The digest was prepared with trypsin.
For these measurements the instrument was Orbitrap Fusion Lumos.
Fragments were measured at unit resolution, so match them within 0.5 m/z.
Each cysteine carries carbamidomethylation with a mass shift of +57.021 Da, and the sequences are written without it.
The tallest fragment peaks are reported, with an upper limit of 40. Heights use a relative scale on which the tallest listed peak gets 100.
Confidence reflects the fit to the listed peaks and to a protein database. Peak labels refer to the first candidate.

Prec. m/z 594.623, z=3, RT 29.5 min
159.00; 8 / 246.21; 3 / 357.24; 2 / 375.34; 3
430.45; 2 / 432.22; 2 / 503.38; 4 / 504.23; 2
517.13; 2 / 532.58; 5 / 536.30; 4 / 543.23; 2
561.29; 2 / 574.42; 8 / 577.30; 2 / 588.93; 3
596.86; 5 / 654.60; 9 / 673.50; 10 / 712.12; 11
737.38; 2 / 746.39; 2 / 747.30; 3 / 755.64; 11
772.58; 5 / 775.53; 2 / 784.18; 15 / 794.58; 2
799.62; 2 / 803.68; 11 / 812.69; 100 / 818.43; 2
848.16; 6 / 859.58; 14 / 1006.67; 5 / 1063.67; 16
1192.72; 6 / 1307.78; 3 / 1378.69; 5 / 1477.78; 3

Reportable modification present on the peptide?
No, none.

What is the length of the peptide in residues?
Residue count: 18.

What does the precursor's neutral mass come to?
Neutral mass: 1780.847 Da; formula: (m/z − 1.00728) × 3.

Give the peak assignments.
246.21 -> y2, 375.34 -> y3, 503.38 -> y4, 574.42 -> y5, 673.50 -> y6, 772.58 -> y7, 859.58 -> y8, 1006.67 -> y9, 1063.67 -> y10, 532.58 -> y10++, 1192.72 -> y11, 596.86 -> y11++, 1307.78 -> y12, 654.60 -> y12++, 712.12 -> y13++, 755.64 -> y14++

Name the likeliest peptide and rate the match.
AGGSSDDEGFSVVAKEVK
Reliability: 99%

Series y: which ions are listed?
y2, y3, y4, y5, y6, y7, y8, y9, y10, y11, y12, y13 and y14.

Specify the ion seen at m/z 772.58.
m/z 772.58 is assigned as y7, that is, the last 7 residues (VVAKEVK), charge 1+.

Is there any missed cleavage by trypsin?
1 skipped, after K15.